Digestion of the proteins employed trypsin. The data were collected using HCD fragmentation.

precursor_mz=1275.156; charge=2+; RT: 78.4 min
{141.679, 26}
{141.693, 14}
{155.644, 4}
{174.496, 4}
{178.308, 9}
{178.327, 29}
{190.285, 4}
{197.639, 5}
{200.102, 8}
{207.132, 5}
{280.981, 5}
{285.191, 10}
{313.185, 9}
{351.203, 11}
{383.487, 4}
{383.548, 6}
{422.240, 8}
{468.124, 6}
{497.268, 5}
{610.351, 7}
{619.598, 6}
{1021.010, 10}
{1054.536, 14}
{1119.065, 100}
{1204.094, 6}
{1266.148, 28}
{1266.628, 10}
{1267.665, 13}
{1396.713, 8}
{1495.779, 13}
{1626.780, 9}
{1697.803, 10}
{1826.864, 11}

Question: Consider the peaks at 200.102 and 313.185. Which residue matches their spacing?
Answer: Observed difference: 113.083. Matching residue: leucine or isoleucine (L/I). Residue mass: 113.084.

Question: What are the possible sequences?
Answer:
- AAGLPVTLEATEEGRPMYQLAGFK (0.99)

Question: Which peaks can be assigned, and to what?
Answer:
200.102  b3
285.191  a4
313.185  b4
351.203  y3
422.240  y4
610.351  b7
1021.010  y18(2+)
1054.536  y9
1119.065  y20(2+)
1266.148  p-18(2+)
1266.628  p-17(2+)
1267.665  y11
1396.713  y12
1495.779  b15
1626.780  y14
1697.803  y15
1826.864  y16

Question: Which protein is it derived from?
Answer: Acyl-CoA N-acyltransferase (FGENESH: predicted gene_3.32, A0A0K3CAZ7, Rhodotorula toruloides), residues 353 to 376; it is shared, with other genes numbering 4.

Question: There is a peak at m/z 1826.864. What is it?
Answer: m/z 1826.864 = y16; the last 16 residues (EATEEGRPMYQLAGFK), charge 1+.